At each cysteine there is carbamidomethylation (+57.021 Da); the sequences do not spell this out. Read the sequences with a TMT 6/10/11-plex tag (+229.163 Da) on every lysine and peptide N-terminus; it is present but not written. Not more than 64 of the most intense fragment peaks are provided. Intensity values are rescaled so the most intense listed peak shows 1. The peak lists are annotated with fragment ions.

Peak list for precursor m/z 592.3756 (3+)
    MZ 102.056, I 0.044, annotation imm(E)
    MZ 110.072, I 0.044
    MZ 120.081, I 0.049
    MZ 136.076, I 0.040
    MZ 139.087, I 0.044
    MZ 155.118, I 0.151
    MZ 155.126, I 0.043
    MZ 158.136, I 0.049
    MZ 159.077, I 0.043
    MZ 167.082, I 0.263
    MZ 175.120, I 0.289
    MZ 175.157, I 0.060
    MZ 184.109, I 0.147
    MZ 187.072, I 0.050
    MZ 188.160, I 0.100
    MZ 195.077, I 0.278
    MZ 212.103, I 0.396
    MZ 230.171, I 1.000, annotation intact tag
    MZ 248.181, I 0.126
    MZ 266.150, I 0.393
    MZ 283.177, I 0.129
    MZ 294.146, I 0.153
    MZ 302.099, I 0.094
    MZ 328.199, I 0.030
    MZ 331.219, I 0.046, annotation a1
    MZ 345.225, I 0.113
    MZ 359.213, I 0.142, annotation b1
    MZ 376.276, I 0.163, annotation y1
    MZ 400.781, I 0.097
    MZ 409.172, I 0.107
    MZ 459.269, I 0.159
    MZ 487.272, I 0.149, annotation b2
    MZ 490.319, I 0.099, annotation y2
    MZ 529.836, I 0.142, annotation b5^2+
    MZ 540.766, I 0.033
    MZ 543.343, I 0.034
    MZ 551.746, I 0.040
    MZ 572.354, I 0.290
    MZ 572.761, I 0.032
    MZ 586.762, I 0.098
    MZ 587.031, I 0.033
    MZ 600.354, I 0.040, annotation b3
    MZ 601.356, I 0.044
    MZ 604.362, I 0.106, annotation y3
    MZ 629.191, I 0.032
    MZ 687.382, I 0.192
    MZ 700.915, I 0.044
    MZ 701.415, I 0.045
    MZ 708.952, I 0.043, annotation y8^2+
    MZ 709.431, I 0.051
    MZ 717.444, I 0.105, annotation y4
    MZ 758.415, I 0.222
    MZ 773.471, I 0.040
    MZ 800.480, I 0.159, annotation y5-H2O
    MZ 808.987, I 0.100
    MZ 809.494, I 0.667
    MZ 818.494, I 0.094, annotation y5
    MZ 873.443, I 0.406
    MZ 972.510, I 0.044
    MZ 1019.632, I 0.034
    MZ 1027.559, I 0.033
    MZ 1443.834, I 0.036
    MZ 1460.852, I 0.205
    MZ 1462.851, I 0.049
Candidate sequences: {"EQIKTLNNK": "confident, 99%"}
Molecular formula: C70[13C]12H142N17[15N]3O22; Explained intensity: 27%; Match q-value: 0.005; Precursor neutral mass: 1774.105 Da

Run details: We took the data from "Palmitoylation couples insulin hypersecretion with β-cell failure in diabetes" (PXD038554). The biological material was derived from Mus musculus. Islet lysates blocked with MMTS, palmitoylated proteins captured on thiopropyl-sepharose with hydroxylamine cleavage (acyl-RAC), trypsin digested, TMT10plex labelled, nano-LC-MS/MS on Q Exactive HF. Experimental condition: material: pancreatic islets; extract: acyl-RAC palmitoylated protein enrichment. Proteins were subjected to digestion with trypsin. MS/MS acquired on Q Exactive HF.